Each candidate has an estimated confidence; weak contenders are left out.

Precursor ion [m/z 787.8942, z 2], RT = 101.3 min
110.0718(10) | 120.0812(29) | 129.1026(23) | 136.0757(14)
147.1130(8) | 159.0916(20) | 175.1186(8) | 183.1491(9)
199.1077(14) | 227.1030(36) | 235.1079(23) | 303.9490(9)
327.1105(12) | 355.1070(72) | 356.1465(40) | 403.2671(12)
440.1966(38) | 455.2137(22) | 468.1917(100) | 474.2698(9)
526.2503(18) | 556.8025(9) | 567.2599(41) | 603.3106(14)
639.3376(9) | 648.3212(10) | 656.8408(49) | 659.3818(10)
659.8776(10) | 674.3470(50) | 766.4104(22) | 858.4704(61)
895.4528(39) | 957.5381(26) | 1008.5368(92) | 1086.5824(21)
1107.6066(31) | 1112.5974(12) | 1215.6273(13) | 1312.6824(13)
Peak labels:
y1 175.1186
y4 474.2698
y5 603.3106
y6 674.3470
y8 858.4704
y9 957.5381
y10 1086.5824
y11 1215.6273
y12 1312.6824
y12++ 656.8408
y12-NH3++ 648.3212
a2 235.1079
int. PEE 356.1465
int. PEEV 455.2137
int. PEEVA 526.2503
int. PEEVAI 639.3376
imm F 120.0812
Interpretation: DFPEEVAIAEELGR (confidence 90%)
Modified residues: none
Elemental formula: C69H107N17O25
Calculated mass: 1573.7624 Da
Error: +7.3 ppm
Cleavages seen: 9 of 13
Protein: Pro-glucagon (Gcg, P55095)
Position in protein: 131-144
Measured neutral mass: 1573.774 Da
Order not fixed by the main ion series: D1-F2, A7-I8, E11-G13

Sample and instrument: The sample was prepared from Mus musculus. Proximal and distal colonic epithelium of healthy wild-type mice were compared using a combined metabolomics, lipidomics and proteomics workflow. Each colon region was sampled from four mice in three biopsies each. The proteomics data are label-free. Conditions of this sample: genotype: wild type; health: healthy. Cleavage enzyme: trypsin. The spectra come from Q Exactive HF-X, and fragmentation was by HCD.